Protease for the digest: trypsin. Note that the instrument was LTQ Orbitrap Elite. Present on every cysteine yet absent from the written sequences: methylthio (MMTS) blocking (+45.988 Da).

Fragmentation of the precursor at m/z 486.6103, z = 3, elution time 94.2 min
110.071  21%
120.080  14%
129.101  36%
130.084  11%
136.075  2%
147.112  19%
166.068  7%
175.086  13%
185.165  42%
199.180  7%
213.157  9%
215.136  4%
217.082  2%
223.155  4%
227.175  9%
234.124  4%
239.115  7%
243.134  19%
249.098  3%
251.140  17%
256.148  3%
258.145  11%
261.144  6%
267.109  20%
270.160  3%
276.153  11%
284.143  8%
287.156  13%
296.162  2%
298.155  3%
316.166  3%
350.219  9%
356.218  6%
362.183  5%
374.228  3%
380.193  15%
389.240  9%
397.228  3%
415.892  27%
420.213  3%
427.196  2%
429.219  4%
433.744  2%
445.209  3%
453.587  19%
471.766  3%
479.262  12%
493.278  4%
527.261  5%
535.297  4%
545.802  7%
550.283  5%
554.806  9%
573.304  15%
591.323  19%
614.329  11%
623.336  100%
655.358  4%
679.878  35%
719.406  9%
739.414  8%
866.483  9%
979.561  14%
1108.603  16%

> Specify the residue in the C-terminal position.
K, that is, lysine.

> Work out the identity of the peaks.
110.071,immonium H
120.080,immonium F
129.101,y1-H2O
130.084,y1-NH3
147.112,y1
185.165,a2
213.157,b2
239.115,internal HE-CO
243.134,internal EL
249.098,internal HE-H2O
258.145,y2-H2O
267.109,internal HE
276.153,y2
287.156,y4-H2O^2+
296.162,y4^2+
316.166,internal W[Oxidation]I
350.219,b3
362.183,internal LHE-H2O
380.193,internal LHE
389.240,y3
415.892,y9^3+
427.196,internal W[Oxidation]IE-H2O
433.744,y6^2+
445.209,internal W[Oxidation]IE
453.587,y10^3+
479.262,b4
493.278,internal LHEL
527.261,internal HELF
535.297,b8^2+
545.802,y8-H2O^2+
554.806,y8^2+
573.304,y4-H2O
591.323,y4
614.329,y9-H2O^2+
623.336,y9^2+
679.878,y10^2+
719.406,y5
739.414,b6
866.483,y6
979.561,y7
1108.603,y8

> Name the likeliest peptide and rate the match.
VLHELFKW[Oxidation]IEK
Estimated confidence: high, 90%